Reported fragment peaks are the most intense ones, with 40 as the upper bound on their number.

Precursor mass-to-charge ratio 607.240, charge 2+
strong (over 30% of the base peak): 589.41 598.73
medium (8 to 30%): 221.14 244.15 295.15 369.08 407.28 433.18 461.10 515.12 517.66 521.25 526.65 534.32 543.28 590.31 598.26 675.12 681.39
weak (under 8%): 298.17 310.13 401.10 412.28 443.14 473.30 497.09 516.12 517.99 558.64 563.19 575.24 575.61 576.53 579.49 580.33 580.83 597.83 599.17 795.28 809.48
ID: ESDSNC[Carbamidomethyl]NPYK
Certainty: 0.99
Modified residues: carbamidomethylation on C6
Formula: C48H72N14O21S
Monoisotopic mass: 1212.4717 Da
Protein match: Apple domain-containing protein (AB1Y20_009732, A0AB34K2C5)
Location: 143-152
Peak assignments: y2+ (310.13), b4-H2O+ (401.10), y3+ (407.28), b5-H2O+ (515.12), y4+ (521.25), precursor-H2O++ (598.73), b6-H2O+ (675.12), y5+ (681.39), y6+ (795.28)

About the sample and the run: The sample derives from Prymnesium parvum. Conditions of this sample: strain: 12B1; material: lyophilized cell pellet; extract: tryptic peptides (urea/SDS lysate). Enzyme: trypsin. Instrument used: Orbitrap Fusion. Fragmentation used: CID. Fragment m/z values are accurate only to about 0.5.